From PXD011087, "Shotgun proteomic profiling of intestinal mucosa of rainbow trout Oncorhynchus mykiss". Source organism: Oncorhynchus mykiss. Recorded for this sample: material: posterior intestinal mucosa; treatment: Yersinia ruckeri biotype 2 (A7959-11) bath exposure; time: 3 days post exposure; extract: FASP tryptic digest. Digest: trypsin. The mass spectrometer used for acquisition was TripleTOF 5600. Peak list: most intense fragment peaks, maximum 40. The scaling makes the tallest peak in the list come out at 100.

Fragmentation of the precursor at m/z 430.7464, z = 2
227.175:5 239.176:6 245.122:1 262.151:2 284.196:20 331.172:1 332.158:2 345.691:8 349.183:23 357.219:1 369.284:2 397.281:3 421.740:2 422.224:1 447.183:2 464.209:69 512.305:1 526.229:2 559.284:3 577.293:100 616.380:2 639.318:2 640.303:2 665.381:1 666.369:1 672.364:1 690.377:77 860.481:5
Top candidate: GLLLDSSR
Certainty: 0.99
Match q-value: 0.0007
Fragment matches:
- y2, 262.151
- y3, 349.183
- y4, 464.209
- y5, 577.293
- y6, 690.377
- y6++, 345.691
- b3, 284.196
- b4, 397.281
- b5, 512.305
- y2-NH3, 245.122
- y3-H2O, 331.172
- y3-NH3, 332.158
- y4-NH3, 447.183
- y5-H2O, 559.284
- y6-H2O, 672.364
- a4, 369.284
- p-H2O++, 421.740
- p, 860.481
- int(LL), 227.175